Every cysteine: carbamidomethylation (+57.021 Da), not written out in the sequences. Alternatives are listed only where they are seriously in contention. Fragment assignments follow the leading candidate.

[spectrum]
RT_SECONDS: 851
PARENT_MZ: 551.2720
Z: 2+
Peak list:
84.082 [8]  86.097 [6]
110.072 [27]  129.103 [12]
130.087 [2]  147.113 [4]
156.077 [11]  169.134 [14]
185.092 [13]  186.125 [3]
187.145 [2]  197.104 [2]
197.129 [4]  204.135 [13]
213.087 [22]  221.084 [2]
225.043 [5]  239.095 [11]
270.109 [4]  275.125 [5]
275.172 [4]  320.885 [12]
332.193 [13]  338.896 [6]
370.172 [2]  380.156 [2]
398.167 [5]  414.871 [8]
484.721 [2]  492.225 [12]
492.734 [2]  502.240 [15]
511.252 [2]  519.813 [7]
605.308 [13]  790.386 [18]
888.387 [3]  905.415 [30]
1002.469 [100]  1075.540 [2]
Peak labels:
147.113 y1
204.135 y2
275.172 y3
332.193 y4
492.225 y5
605.308 y6
790.386 y8
905.415 y9
1002.469 y10
197.129 b2
129.103 y1-H2O
130.087 y1-NH3
186.125 y2-H2O
888.387 y9-NH3
492.734 y10-H2O(2+)
169.134 a2
185.092 internal PD-CO
213.087 internal PD
270.109 internal PDG
398.167 internal PDGQ
511.252 internal PDGQL
84.082 imm K-NH3
86.097 imm L/I
Top hit: VPDGQLCGAGK
Reliability: very high
Competing matches: -
Mods: only the fixed ones
Calculated mass: 1100.5284 Da
Mass error: +0.9 ppm
Bond coverage: 9 of 10
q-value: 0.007
Source protein: Chitin-binding protein CbpD (cbpD, Q9I589)
Termini: one end was not made by the enzyme
Residues whose order the peaks leave open: G4-Q5

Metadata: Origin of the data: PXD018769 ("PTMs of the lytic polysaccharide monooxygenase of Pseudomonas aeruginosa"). Species of origin: Pseudomonas aeruginosa. CbpD digested in solution with trypsin or chymotrypsin; peptides desalted on C18 ZipTips in 0.1% TFA; nano HPLC coupled to Q Exactive orbitrap. Conditions of this sample: material: purified CbpD protein. Proteolysis was carried out with trypsin. The measurements were made on Q Exactive.